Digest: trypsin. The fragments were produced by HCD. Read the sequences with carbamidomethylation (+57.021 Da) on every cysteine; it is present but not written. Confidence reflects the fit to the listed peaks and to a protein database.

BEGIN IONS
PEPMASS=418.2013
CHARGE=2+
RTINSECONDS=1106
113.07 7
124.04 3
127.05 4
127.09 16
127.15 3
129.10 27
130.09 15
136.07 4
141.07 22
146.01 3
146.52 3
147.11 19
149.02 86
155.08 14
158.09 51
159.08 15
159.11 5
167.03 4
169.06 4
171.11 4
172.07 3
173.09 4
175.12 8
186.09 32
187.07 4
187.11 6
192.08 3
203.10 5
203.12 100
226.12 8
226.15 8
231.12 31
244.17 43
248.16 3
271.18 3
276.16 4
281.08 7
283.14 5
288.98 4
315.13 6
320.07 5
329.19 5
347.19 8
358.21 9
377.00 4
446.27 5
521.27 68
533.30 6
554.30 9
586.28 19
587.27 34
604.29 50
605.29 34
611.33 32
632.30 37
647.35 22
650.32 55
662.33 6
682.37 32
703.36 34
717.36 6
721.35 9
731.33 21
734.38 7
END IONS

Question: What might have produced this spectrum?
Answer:
- NAEYNPK - 99%

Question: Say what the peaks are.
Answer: 521.27: y4, 650.32: y5, 158.09: a2, 244.17: y2, 632.30: y5-H2O, 186.09: b2, 129.10: y1-H2O, 147.11: y1, 130.09: y1-NH3, 358.21: y3, 721.35: y6, 226.15: y2-H2O, 315.13: b3, 169.06: b2-NH3, 136.07: immonium Y

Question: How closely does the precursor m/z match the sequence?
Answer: The calculated m/z comes out at 418.2009, for an error of +1.0 ppm.

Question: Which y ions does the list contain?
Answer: y1, y2, y3, y4, y5 and y6.

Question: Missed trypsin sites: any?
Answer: There are none.